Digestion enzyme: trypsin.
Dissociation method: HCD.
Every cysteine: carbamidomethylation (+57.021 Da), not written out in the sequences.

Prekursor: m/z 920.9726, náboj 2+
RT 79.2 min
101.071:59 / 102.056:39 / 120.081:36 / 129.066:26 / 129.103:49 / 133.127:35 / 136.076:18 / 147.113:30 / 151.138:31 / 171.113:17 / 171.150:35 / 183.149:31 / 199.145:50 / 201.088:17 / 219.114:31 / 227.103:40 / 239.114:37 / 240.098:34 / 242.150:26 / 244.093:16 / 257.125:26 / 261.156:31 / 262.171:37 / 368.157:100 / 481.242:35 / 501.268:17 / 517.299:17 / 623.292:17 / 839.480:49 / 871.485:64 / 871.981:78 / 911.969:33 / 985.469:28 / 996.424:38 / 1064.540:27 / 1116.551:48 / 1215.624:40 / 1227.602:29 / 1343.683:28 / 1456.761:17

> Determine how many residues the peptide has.
15 residues in total.

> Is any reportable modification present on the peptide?
Nope.

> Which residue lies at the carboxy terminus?
K (lysine).

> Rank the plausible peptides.
* QQQLQVLQNEIEENK (confident, 99%)

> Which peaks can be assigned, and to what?
101.07 -> a1, 102.06 -> immonium E, 129.10 -> y1-H2O, 147.11 -> y1, 239.11 -> b2-H2O, 240.10 -> b2-NH3, 257.13 -> b2, 261.16 -> y2, 368.16 -> b3-NH3, 481.24 -> b4-NH3, 911.97 -> precursor-H2O++, 985.47 -> y8-H2O, 1116.55 -> y9, 1215.62 -> y10, 1343.68 -> y11, 1456.76 -> y12

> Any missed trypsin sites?
It has none.

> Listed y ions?
y1, y2, y9, y10, y11 and y12.

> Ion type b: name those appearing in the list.
b2.